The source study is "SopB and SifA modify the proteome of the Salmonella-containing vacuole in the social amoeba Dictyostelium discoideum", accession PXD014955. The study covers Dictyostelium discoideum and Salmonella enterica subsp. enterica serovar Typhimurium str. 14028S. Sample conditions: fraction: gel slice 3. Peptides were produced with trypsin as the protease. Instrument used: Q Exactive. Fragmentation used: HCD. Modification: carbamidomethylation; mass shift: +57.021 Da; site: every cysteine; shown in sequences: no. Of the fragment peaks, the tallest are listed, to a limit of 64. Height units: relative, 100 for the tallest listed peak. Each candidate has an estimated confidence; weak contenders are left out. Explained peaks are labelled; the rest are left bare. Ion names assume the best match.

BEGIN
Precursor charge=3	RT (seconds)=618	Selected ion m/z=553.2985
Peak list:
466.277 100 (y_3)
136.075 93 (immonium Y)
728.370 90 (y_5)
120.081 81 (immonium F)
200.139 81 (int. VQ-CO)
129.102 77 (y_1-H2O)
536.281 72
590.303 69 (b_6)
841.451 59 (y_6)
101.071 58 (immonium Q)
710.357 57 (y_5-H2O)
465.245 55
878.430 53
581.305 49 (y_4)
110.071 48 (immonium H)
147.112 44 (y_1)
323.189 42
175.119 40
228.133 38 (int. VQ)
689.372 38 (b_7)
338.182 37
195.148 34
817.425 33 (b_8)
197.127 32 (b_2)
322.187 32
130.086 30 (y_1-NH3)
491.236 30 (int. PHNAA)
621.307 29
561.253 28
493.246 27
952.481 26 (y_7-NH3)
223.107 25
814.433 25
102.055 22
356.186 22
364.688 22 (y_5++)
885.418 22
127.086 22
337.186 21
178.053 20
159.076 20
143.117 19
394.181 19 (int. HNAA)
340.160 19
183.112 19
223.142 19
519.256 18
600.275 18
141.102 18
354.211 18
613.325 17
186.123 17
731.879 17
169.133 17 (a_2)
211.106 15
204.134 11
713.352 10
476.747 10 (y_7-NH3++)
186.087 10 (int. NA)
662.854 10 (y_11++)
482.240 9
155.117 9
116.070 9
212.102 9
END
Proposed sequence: VPHNAAVQIFDYRK
Certainty: 0.99
Modifications: none
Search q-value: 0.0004
Precursor neutral mass: 1656.874 Da